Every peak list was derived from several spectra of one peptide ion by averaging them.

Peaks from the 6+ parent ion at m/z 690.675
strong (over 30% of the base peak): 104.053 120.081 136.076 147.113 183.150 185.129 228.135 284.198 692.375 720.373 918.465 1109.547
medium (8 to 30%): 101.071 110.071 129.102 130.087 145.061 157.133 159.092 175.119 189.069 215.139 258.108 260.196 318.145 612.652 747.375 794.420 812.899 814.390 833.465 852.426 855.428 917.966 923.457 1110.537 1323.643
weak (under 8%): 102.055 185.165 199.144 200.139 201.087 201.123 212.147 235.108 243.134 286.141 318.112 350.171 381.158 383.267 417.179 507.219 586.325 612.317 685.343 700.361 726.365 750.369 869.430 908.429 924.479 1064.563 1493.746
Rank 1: LAVVSTAN(deam)QDSPLMGEAISGASGFPIMGLDVWEHAYYLK (90%)
Formula: C187H284N44O58S2 | Theoretical neutral mass: 4138.0068 Da | Intensity explained: 68% | Cleavages seen: 14 of 38 | Protein's organism: Escherichia coli | Order taken from the database: L1-A2, S5-F24, G28-L29, D30-V31, H34-A35
Assigned peaks: 147.113 = y1+; 260.196 = y2+; 586.325 = y4+; 794.420 = y6+; 923.457 = y7+; 1109.547 = y8+; 1323.643 = y10+; 1493.746 = y12+; 747.375 = y12++; 812.899 = y13++; 869.430 = y14++; 917.966 = y15++; 612.317 = y15+++; 185.129 = b2+; 284.198 = b3+; 383.267 = b4+; 129.102 = y1-H2O+; 130.087 = y1-NH3+; 157.133 = a2+; 145.061 = int(SG); 189.069 = int(MG); 199.144 = int(VV); 201.087 = int(EA); 201.123 = int(IS); 235.108 = int(AY); 258.108 = int(GEA); 286.141 = int(GLD); 318.112 = int(MGE); 417.179 = int(MGLD); 101.071 = imm(Q); 102.055 = imm(E); 104.053 = imm(M); 110.071 = imm(H); 120.081 = imm(F); 136.076 = imm(Y); 159.092 = imm(W); 612.652 = y15+++ iso1; 918.465 = y15++ iso1; 1110.537 = y8+ iso1

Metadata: The analysed material came from Escherichia coli. Fragmentation | HCD.